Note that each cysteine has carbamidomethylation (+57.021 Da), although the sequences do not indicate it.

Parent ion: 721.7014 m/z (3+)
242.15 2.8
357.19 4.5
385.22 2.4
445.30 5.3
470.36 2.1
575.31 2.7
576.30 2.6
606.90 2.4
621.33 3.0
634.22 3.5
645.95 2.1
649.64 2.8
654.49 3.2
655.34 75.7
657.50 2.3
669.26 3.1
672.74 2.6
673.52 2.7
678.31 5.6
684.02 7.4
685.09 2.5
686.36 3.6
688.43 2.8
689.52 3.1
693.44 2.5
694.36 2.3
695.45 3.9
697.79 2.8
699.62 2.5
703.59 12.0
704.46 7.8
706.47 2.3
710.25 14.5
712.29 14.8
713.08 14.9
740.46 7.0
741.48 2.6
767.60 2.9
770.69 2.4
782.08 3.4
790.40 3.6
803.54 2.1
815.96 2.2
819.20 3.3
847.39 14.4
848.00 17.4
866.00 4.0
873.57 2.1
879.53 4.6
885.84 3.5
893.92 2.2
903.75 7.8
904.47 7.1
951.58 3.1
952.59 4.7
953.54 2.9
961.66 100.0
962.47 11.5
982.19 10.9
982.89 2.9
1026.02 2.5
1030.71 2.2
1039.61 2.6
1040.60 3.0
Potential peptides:
1) IQDINQPIEEDKPPEEIR [99%]
Theoretical neutral mass: 2162.0855 Da
Precursor mass error: -1.5 ppm
Backbone bonds with an ion: 6 of 17
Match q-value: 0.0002
Neutral mass: 2162.082 Da
Fragment annotation:
| m/z | ion |
|---|---|
| 961.66 | y16++ |
| 712.29 | b6+ or b12++ |
| 847.39 | y14++ |
| 703.59 | b12-H2O++ |
| 740.46 | y6+ |
| 357.19 | b3+ |
| 790.40 | y13++ |
| 621.33 | y10++ |
| 242.15 | b2+ |
| 741.48 | y6+ 13C |
| 470.36 | b4+ |

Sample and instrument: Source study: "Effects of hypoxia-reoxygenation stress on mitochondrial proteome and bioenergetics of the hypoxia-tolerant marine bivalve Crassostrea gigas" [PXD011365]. Sample source (organism): Magallana gigas. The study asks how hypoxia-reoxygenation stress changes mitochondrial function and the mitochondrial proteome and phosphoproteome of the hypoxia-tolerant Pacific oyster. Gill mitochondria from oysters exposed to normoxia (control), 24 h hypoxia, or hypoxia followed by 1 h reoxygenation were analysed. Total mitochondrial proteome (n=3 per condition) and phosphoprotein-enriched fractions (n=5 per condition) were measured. The sample: material: gill mitochondria; extract: phosphoprotein-enriched mitochondrial proteins. Enzymatic digestion was performed using trypsin. The fragment scans are low resolution (about ±0.5 m/z).